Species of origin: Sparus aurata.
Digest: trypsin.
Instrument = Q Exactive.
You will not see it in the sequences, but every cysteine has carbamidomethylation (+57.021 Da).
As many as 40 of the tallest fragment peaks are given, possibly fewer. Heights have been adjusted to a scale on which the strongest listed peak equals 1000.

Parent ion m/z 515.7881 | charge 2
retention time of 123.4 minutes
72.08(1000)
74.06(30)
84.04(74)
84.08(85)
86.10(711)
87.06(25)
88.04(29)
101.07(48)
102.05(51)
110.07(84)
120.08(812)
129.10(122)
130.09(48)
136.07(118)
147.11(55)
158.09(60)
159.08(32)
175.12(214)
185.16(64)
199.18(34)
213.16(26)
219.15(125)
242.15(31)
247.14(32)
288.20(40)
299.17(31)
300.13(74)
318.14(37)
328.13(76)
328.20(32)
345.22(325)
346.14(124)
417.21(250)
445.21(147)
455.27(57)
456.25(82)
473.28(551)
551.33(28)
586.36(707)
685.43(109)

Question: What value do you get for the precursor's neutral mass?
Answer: 1029.562 Da. Working: subtract the proton mass 1.00728 from the m/z, then multiply by 2.

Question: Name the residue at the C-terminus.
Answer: R, arginine.

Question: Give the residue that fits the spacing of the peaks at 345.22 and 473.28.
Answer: The gap equals 128.06 and corresponds to glutamine (Q), which has a residue mass of 128.06.

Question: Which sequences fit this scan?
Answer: [Gln->pyro-Glu]-QSFVIQGLR
Certainty: 99%

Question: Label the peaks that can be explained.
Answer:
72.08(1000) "imm. V"
74.06(30) "?"
84.04(74) "a1"
84.08(85) "?"
86.10(711) "imm. L/I"
87.06(25) "?"
88.04(29) "?"
101.07(48) "imm. Q"
102.05(51) "?"
110.07(84) "?"
120.08(812) "imm. F"
129.10(122) "?"
130.09(48) "?"
136.07(118) "?"
147.11(55) "?"
158.09(60) "y1-NH3"
159.08(32) "?"
175.12(214) "y1"
185.16(64) "VI-CO internal"
199.18(34) "?"
213.16(26) "VI internal"
219.15(125) "FV-CO internal"
242.15(31) "IQ internal"
247.14(32) "FV internal"
288.20(40) "y2"
299.17(31) "IQG internal"
300.13(74) "?"
318.14(37) "a3"
328.13(76) "b3-H2O"
328.20(32) "y3-NH3"
345.22(325) "y3"
346.14(124) "b3"
417.21(250) "a4"
445.21(147) "b4"
455.27(57) "y4-H2O"
456.25(82) "y4-NH3"
473.28(551) "y4"
551.33(28) "?"
586.36(707) "y5"
685.43(109) "y6"

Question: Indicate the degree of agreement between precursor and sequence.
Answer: A theoretical m/z of 515.7876 puts the error at +0.9 ppm.

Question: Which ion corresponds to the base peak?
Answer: You are looking at imm. V at m/z 72.08, which corresponds to the immonium ion of valine.